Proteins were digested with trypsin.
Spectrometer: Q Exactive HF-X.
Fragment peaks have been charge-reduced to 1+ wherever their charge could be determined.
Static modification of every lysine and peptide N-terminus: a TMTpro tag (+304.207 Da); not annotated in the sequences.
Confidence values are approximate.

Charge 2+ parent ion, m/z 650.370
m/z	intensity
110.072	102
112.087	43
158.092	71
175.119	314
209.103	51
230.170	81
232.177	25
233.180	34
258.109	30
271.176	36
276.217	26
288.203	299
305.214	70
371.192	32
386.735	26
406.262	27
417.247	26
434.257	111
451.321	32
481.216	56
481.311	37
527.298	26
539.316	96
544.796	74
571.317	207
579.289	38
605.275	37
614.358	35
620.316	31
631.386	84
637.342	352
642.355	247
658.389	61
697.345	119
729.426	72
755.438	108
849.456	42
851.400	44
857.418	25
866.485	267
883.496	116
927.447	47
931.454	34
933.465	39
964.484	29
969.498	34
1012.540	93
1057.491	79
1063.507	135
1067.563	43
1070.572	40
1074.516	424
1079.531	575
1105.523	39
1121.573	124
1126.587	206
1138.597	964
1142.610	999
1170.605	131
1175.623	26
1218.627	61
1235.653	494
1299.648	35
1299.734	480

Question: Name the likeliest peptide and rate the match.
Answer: EHALQELR, probability 99%

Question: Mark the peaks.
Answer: 1299.73 (parent) | 175.12 (y1) | 288.20 (y2) | 866.49 (y7) | 642.36 (b3) | 571.32 (b2) | 883.50 (b5) | 434.26 (b1) | 755.44 (b4) | 110.07 (immonium H) | 1012.54 (b6) | 729.43 (y6) | 158.09 (y1-NH3) | 305.21 (cleaved tag) | 658.39 (y5) | 112.09 (immonium R-NH3) | 849.46 (y7-NH3) | 271.18 (y2-NH3) | 614.36 (a3) | 371.19 (int(LQE)) | 406.26 (a1) | 527.30 (y4-H2O) | 417.25 (y3)

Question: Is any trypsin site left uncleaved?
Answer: Count: 0.

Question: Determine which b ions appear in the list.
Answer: b1, b2, b3, b4, b5 and b6.